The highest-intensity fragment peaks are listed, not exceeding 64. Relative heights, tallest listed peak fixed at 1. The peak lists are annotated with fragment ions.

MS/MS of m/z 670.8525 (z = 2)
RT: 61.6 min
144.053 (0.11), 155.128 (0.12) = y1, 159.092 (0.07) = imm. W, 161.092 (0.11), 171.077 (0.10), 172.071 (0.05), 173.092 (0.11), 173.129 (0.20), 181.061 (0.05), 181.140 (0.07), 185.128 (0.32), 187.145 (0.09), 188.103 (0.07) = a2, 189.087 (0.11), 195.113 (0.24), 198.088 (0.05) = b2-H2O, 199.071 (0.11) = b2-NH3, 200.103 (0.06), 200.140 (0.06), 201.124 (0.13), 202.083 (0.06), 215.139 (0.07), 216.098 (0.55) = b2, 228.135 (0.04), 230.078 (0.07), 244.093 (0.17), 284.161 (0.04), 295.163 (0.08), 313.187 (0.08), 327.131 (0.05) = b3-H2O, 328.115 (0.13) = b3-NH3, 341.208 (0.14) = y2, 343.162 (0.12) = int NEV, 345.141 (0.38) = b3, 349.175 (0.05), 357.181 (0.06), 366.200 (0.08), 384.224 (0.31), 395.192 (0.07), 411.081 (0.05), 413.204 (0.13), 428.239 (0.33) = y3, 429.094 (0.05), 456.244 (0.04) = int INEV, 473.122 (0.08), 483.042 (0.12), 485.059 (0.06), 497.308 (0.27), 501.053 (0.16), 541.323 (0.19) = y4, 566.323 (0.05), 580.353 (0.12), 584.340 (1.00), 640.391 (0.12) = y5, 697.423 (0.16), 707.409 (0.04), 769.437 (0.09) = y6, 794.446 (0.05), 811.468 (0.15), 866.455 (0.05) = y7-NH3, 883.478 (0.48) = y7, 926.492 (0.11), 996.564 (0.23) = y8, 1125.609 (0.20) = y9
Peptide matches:
1) TNEINEVLSWK(+8) | 99%
Mods: a heavy SILAC label on K11
Error: +3.1 ppm
Explained intensity: 39%
Bonds covered: 9 of 10
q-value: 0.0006
Order not fixed by the main ion series: T1-N2

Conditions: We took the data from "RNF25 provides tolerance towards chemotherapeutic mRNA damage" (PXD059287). Species: Homo sapiens. Conditions of this sample: strain: HAP1; material: cells; dose: 5 µM; time: 4 hours; extract: diGly (ubiquitin remnant) peptide enrichment. The sample was digested using trypsin. The instrument in this experiment was Q Exactive Plus; ions were fragmented by HCD.